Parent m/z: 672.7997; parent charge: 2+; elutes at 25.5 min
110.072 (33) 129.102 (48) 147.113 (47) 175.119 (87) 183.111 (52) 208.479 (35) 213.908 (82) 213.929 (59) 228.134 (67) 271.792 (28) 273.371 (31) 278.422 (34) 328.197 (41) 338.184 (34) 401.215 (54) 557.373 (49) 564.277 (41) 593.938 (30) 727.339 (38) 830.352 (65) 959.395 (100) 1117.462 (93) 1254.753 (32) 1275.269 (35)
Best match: LNSAECYYPER - 99%
Modified residues: none | Chemical formula: C58H85N15O20S | Calculated mass: 1343.5816 Da | Intensity explained: 45% | Cleavages seen: 7 of 10 | Protein: Kelch-like ECH-associated protein 1 (KEAP1, Q14145) | Position in protein: 484-494 | Species: Homo sapiens
Marked peaks:
110.072 (33)(unknown) 129.102 (48)(unknown) 147.113 (47)(unknown) 175.119 (87)(y1) 183.111 (52)(unknown) 208.479 (35)(unknown) 213.908 (82)(unknown) 213.929 (59)(unknown) 228.134 (67)(b2) 271.792 (28)(unknown) 273.371 (31)(unknown) 278.422 (34)(unknown) 328.197 (41)(unknown) 338.184 (34)(unknown) 401.215 (54)(y3) 557.373 (49)(unknown) 564.277 (41)(y4) 593.938 (30)(unknown) 727.339 (38)(y5) 830.352 (65)(y6) 959.395 (100)(y7) 1117.462 (93)(y9) 1254.753 (32)(unknown) 1275.269 (35)(unknown)

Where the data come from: This sample is of Homo sapiens origin. The sample: material: nuclear extract; genotype: doxycycline-inducible 3xFlag-VCX3A; extract: anti-Flag immunoprecipitate. Digestion protease: trypsin. The instrument was Q Exactive HF, and the fragmentation method was HCD.